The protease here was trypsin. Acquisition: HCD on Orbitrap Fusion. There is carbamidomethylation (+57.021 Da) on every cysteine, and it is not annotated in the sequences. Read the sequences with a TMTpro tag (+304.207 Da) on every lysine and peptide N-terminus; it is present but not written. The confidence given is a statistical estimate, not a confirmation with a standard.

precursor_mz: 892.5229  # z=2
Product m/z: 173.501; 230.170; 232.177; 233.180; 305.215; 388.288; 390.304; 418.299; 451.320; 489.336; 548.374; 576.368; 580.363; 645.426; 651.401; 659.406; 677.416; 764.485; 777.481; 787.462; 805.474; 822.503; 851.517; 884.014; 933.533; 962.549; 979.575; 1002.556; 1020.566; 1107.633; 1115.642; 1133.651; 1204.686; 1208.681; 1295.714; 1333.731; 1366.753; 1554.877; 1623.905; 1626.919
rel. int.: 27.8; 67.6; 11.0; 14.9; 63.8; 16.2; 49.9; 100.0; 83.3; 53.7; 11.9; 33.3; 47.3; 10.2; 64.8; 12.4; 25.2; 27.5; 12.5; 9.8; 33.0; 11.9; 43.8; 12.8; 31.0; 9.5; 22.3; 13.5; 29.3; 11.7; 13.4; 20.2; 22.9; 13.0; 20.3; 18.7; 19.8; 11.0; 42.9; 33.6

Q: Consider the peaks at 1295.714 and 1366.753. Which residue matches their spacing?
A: Measured gap 71.039 versus residue mass 71.037: a match to alanine (A).

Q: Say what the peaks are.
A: {"451.32": "y1", "580.36": "y2", "651.40": "y3", "764.49": "y4", "851.52": "y5", "979.58": "y6", "1107.63": "y7", "1208.68": "y8", "1295.71": "y9", "1366.75": "y10", "418.30": "b1", "489.34": "b2", "576.37": "b3", "677.42": "b4", "805.47": "b5", "933.53": "b6", "1020.57": "b7", "1133.65": "b8", "1204.69": "b9", "1333.73": "b10", "962.55": "y6-17", "659.41": "b4-18", "787.46": "b5-18", "1002.56": "b7-18", "1115.64": "b8-18", "390.30": "a1", "548.37": "a3", "777.48": "a5", "884.01": "parent-17(2+)", "305.22": "cleaved tag"}

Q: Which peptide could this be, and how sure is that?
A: {"LASTQQSLAEK": "near certain"}

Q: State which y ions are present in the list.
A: y1, y2, y3, y4, y5, y6, y7, y8, y9 and y10.

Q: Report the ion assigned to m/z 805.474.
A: m/z 805.474 is b5: the first 5 residues (LASTQ), charge 1+.

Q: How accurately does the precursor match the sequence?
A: The computed m/z is 892.5241; the error is therefore -1.4 ppm.